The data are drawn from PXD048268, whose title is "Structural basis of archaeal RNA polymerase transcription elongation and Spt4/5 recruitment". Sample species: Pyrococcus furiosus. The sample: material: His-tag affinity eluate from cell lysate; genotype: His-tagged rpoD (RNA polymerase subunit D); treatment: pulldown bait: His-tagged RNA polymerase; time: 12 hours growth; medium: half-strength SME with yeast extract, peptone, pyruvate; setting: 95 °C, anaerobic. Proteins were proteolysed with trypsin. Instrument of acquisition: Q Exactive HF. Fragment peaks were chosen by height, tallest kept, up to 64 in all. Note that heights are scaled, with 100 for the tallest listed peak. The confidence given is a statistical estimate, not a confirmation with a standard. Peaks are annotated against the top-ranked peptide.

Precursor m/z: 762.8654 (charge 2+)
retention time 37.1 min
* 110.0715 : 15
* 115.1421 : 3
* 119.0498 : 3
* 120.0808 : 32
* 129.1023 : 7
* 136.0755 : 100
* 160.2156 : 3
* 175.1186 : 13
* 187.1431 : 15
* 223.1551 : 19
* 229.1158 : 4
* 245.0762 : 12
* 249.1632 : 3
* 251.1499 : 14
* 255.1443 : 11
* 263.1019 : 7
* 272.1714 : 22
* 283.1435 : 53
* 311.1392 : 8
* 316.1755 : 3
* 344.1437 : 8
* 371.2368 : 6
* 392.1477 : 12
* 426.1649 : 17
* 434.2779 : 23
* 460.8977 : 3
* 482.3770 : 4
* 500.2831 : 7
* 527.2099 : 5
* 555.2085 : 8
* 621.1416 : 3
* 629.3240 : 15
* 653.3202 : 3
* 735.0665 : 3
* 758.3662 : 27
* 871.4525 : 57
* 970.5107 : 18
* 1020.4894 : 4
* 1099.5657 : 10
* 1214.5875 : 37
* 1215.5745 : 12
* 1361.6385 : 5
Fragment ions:
| m/z | ion |
|---|---|
| 175.1186 | y1 +R |
| 272.1714 | y2 +P |
| 371.2368 | y3 +V |
| 500.2831 | y4 +E |
| 629.3240 | y5 +E |
| 758.3662 | y6 +E |
| 871.4525 | y7 +I |
| 970.5107 | y8 +V |
| 1099.5657 | y9 +E |
| 1214.5875 | y10 +D |
| 1361.6385 | y11 +F |
| 311.1392 | b2 +YF |
| 426.1649 | b3 +D |
| 555.2085 | b4 +E |
| 255.1443 | y2-NH3 |
| 283.1435 | a2 |
| 527.2099 | a4 |
| 229.1158 | int EV |
| 245.0762 | int DE |
| 263.1019 | int FD |
| 344.1437 | int DEV |
| 392.1477 | int FDE |
| 120.0808 | immonium F |
| 136.0755 | immonium Y |
First choice: YFDEVIEEEVPR
Confidence: 99%
Mods: none; Formula: C69H101N15O24; Explained intensity: 78%; Taxon: Pyrococcus furiosus; Order taken from the database: none